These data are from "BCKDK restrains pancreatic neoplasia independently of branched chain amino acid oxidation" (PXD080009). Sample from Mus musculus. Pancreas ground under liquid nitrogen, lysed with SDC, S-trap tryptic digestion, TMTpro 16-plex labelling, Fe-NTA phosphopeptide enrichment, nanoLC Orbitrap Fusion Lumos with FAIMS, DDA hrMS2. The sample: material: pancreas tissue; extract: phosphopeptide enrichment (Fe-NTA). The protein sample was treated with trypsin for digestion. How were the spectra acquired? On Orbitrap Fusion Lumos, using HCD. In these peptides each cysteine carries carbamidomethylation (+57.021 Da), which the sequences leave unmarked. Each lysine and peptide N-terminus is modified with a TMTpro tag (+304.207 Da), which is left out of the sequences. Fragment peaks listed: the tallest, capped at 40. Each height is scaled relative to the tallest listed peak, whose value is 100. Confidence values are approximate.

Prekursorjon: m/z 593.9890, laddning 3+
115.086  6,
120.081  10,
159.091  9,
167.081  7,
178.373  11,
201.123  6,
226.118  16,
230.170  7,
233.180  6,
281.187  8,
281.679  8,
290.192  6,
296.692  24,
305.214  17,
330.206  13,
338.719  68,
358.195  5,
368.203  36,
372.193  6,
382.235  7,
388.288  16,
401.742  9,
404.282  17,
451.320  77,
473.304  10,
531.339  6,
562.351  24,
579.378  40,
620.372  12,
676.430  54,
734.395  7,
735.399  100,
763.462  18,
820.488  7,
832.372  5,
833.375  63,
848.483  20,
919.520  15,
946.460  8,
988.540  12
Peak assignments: b4-H3PO4 = 735.399 | y1 = 451.320 | y3^2+ = 338.719 | b4 = 833.375 | y3 = 676.430 | y2 = 579.378 | y2-NH3 = 562.351 | b5-H3PO4 = 848.483 | y4 = 763.462 | cleaved tag = 305.214 | b1 = 404.282 | internal-PQ = 226.118 | b6-H3PO4 = 919.520 | y3-NH3^2+ = 330.206 | b3-H3PO4 = 620.372 | Imm-F = 120.081 | b2-H3PO4 = 473.304 | y2-NH3^2+ = 281.679 | b5 = 946.460 | y4^2+ = 382.235 | y2^2+ = 290.192
Ranked matches: {"VS(+79.97)FDIASPQK": "99%"}
Chemical formula: C65[13C]14H129N14[15N]4O25P | Precursor mass error: -0.7 ppm | Share of listed intensity explained: 76% | Cleavages seen: 7 of 9 | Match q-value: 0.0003 | Source protein: Immunoglobulin superfamily member 5 (Igsf5, Q7TSN7) | Taxon: Mus musculus | Neutral mass: 1778.945 Da